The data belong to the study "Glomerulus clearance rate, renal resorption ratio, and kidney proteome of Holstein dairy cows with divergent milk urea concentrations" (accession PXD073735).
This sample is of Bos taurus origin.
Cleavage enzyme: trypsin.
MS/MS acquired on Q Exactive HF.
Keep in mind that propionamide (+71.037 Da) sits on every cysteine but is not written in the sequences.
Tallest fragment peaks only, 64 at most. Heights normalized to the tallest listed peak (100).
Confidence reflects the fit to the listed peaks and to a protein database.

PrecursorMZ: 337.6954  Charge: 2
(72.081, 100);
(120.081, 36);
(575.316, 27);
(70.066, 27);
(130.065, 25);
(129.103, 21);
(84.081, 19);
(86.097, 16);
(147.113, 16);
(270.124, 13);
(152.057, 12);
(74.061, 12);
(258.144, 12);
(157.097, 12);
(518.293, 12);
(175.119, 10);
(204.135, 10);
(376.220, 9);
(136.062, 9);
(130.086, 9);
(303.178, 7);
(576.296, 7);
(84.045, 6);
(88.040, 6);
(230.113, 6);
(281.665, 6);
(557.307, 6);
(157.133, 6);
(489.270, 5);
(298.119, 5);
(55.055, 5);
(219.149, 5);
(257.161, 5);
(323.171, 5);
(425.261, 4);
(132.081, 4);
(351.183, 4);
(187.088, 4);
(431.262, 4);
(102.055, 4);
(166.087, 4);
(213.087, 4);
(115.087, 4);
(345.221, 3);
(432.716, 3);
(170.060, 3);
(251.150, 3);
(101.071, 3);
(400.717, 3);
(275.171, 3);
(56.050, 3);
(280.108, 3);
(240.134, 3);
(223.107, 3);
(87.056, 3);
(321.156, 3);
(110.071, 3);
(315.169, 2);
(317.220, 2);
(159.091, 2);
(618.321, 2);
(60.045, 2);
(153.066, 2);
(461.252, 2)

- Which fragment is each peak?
  72.08,imm. V
575.32,y7
129.10,a2
84.08,imm. K-NH3
86.10,imm. L/I
147.11,y1
157.10,b2
518.29,y6
204.14,y2
130.09,y1-NH3
557.31,y7-H2O
431.26,y5
315.17,int. SGGL
317.22,y3
60.05,imm. S

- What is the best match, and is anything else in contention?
  VGSGGLGK
ID confidence: secure, 99%

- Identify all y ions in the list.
  y1, y2, y3, y5, y6 and y7.